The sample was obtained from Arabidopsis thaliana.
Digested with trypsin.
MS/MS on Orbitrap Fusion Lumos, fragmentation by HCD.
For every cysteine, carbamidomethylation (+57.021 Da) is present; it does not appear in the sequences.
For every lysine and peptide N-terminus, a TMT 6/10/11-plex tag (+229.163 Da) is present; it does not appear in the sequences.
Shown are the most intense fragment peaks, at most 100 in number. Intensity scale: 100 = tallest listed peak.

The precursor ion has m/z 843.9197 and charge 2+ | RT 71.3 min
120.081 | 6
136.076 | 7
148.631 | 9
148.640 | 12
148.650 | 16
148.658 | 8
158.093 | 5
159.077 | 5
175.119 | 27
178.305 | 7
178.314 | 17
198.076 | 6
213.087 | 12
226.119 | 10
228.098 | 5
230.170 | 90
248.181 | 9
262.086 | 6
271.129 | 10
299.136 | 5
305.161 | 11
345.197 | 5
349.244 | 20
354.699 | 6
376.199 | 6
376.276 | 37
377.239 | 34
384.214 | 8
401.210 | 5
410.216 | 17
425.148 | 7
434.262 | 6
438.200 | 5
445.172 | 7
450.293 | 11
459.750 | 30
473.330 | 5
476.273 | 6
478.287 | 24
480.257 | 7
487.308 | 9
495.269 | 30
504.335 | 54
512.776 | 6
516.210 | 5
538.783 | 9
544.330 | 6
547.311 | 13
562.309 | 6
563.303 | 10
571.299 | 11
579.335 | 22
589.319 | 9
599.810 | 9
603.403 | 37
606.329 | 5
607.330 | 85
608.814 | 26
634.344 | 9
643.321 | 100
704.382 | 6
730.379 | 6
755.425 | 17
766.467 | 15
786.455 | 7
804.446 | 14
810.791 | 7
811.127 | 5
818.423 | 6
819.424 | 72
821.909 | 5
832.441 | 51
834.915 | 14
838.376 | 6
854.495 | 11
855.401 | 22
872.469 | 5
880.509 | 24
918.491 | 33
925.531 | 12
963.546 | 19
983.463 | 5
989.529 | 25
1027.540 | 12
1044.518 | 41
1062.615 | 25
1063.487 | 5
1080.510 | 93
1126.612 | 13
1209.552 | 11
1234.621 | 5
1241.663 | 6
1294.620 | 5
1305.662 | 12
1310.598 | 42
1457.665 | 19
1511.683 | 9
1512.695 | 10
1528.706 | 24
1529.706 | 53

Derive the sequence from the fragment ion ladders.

Precursor (2+) at m/z 843.9197: neutral mass 1685.825 Da.

The y-ion series, read from the C-terminus, with a start of 19.018 (water plus a proton):
y1 175.119: +156.101 = R
y ion 480.257: +305.138 = residues not identified by this step
y ion 643.321: +163.064 = Y
y ion 855.401: +212.080 = a gap that may be D + P (this step gives no order)
y ion 983.463: +128.062 = Q
y ion 1080.510: +97.047 = P
y ion 1209.552: +129.042 = E
y ion 1310.598: +101.046 = T
Between the last y ion and the whole peptide (MH+): 376.23 = F with the terminal +229.16

b ladder (N-terminus first), start = proton (1.007):
b1 377.239: +376.232 = F with the terminal +229.16
b2 478.287: +101.048 = T
b3 607.330: +129.043 = E
b4 704.382: +97.052 = P
b5 832.441: +128.059 = Q
b7 1044.518: +212.077 = a gap that may be D + P (this step gives no order)
b9 1294.620: +250.102 = a gap that may be S + Y (this step gives no order)
Difference between MH+ less water and the last b ion: 374.20 = residues not identified by this step

The complement of y 480.257 lies 87.04 from b 1294.620: S
The complement of y 175.119 lies 218.10 from b 1294.620: a gap that may be A + F (this step gives no order)

Result: FTEPQ{212.077}YS{218.10}R, incomplete where a mass is shown.

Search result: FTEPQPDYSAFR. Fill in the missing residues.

212.077 = PD (calculated 212.080)
218.10 = AF (calculated 218.106)
Its calculated mass is 1685.825 Da, and the precursor gives 1685.825.

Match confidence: high, 99%
Fragment matches: y1 (175.119); y4 (480.257); y5 (643.321); y7 (855.401); y8 (983.463); y9 (1080.510); y10 (1209.552); y11 (1310.598); b1 (377.239); b2 (478.287); b3 (607.330); b4 (704.382); b5 (832.441); b7 (1044.518); b9 (1294.620); y1-NH3 (158.093); y2-NH3 (305.161); y3-NH3 (376.199); y7-NH3 (838.376); y9-NH3 (1063.487); b3-H2O (589.319); a1 (349.244); a2 (450.293); a3 (579.335); a5 (804.446); precursor-H2O 2+ (834.915); int PQPD (438.200); imm. F (120.081); imm. Y (136.076); whole tag (230.170)